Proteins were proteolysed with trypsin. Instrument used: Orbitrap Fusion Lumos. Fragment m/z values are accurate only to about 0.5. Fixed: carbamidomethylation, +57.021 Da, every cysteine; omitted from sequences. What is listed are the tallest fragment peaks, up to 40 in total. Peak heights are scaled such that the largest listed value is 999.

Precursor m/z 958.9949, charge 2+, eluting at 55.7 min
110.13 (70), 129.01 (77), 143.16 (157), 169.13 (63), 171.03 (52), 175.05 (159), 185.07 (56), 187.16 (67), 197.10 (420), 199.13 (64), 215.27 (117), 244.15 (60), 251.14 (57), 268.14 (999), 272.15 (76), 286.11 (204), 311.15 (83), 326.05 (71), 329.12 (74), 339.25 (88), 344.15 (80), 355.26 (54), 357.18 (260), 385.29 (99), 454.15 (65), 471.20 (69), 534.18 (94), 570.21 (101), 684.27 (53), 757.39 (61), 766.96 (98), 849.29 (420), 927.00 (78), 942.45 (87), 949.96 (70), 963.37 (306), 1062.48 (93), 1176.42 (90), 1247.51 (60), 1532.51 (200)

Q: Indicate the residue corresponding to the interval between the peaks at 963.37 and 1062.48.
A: gap=99.11; residue=valine (V); residue mass=99.07

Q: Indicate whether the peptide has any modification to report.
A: None to report.

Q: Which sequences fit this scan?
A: LTAVPTSANVNPAFSNASR (prob. 99%)

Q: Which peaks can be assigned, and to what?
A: 175.05 = y1; 534.18 = y5; 849.29 = y8; 963.37 = y9; 1062.48 = y10; 1176.42 = y11; 1247.51 = y12; 1532.51 = y15; 766.96 = y15^2; 286.11 = b3; 385.29 = b4; 244.15 = y2-H2O; 197.10 = b2-H2O; 268.14 = b3-H2O; 187.16 = a2; 357.18 = a4; 454.15 = a5; 949.96 = precursor-H2O^2

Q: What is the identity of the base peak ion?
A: m/z 268.14 is identified as b3-H2O, representing the first 3 residues (LTA), charge 1+ after loss of water.